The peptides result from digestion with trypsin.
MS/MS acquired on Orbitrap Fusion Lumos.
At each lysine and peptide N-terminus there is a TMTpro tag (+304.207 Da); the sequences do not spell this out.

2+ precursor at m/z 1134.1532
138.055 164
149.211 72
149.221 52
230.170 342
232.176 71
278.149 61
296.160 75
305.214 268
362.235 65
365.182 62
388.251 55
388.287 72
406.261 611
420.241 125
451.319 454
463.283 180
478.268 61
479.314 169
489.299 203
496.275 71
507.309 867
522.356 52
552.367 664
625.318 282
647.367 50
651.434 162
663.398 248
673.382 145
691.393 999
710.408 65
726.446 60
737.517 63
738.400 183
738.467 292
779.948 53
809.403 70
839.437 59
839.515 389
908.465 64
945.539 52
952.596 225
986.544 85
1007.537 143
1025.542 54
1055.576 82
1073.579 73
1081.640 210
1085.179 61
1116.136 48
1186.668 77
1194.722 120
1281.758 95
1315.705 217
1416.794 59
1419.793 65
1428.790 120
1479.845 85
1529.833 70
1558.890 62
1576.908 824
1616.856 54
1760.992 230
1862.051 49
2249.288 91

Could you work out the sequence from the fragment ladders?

For precursor m/z 1134.1532 and charge 2+: neutral mass 2266.292 Da.

Stepping through the y ions from the C-terminus, beginning from water plus a proton (19.018):
y1 451.319: +432.301 = K(+304.21)
y2 552.367: +101.048 = T
y3 651.434: +99.067 = V
y4 738.467: +87.033 = S
y5 839.515: +101.048 = T
y6 952.596: +113.081 = L/I
y7 1081.640: +129.044 = E
y8 1194.722: +113.082 = L/I
y9 1281.758: +87.036 = S
y11 1479.845: +198.087 = a gap that could be P + T
y12 1576.908: +97.063 = P
y14 1760.992: +184.084 = a gap that could be P + S
y15 1862.051: +101.059 = T
The whole peptide (MH+) lies 405.25 above the last y ion, matching T with the terminal +304.21

b series, N-terminal residue first, counted from a proton (1.007):
b1 406.261: +405.254 = T with the terminal +304.21
b2 507.309: +101.048 = T
b4 691.393: +184.084 = a gap that could be P + S
b? 986.544: +295.151 = a stretch that the mass alone does not identify
b? 1073.579: +87.035 = S
b? 1186.668: +113.089 = L/I
b? 1315.705: +129.037 = E
b? 1428.790: +113.085 = L/I
b? 1529.833: +101.043 = T
b? 1616.856: +87.023 = S
How far from the last b ion to MH+ minus water? 632.43 = a stretch that the mass alone does not identify

Putting the steps together: TT[184.084]P[198.087]SLELTSVTK. This is not a full sequence. I and L are not distinguished.

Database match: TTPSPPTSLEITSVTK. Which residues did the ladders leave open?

Gap 184.084 -> PS (184.085)
Gap 198.087 -> PT (198.100)
The peptide's calculated mass is 2266.292 Da.

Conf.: 99%
Annotated peaks:
691.39,b_4+
507.31,b_2+
1576.91,y_12+
552.37,y_2+
406.26,b_1+
451.32,y_1+
839.52,y_5+
738.47,y_4+
625.32,int PPTSLE
305.21,whole tag
663.40,a_4+
1760.99,y_14+
952.60,y_6+
1315.71,b_10+
1081.64,y_7+
489.30,b_2-H2O+
479.31,a_2+
651.43,y_3+
673.38,b_4-H2O+
1194.72,y_8+
1428.79,b_11+
1281.76,y_9+
1479.85,y_11+
986.54,b_7+
1055.58,b_8-H2O+
1186.67,b_9+
296.16,int PPT
1073.58,b_8+
496.28,int PPTSL
1529.83,b_12+
1558.89,y_12-H2O+
278.15,int PPT-H2O
1616.86,b_13+
779.95,y_12-H2O++
1862.05,y_15+